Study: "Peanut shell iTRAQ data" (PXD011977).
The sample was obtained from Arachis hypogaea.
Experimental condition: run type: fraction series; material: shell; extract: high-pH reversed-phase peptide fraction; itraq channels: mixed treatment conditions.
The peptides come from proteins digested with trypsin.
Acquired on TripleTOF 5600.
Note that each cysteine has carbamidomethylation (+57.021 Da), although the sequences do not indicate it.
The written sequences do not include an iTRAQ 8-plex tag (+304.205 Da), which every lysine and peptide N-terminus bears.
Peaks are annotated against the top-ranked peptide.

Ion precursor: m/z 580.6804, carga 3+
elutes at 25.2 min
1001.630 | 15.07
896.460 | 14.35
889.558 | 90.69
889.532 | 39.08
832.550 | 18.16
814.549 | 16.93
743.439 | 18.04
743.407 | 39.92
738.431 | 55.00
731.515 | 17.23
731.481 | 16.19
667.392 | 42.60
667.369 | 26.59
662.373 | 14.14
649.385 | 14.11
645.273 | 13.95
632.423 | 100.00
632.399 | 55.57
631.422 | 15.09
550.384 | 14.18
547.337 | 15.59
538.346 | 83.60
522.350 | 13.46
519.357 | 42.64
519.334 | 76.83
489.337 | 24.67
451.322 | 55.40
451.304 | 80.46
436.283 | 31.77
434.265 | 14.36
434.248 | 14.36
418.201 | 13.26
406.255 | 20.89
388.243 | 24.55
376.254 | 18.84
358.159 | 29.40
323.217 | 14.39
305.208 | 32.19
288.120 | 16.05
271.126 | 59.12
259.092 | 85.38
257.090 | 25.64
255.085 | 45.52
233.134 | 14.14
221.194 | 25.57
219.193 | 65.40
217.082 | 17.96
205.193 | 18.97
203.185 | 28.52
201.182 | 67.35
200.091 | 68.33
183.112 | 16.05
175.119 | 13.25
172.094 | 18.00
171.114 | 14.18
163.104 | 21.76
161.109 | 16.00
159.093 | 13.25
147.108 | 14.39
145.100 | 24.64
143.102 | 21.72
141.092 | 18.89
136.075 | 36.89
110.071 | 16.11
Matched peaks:
451.322: y1
538.346: y2
667.392: y3
738.431: y4
406.255: b1
632.423: b3
832.550: b5
889.558: b6
649.385: y3-H2O
814.549: b5-H2O
288.120: int. AES
Sequence: TLIVTGLAESK - 99%
PTMs: only the fixed ones | Formula: C64[13C]14H138N18[15N]2O23 | Monoisotopic mass: 1739.0654 Da | Share of listed intensity explained: 25% | Backbone bonds with an ion: 8 of 10 | Observed mass: 1739.019 Da | Residues the ladder does not order: V4-T5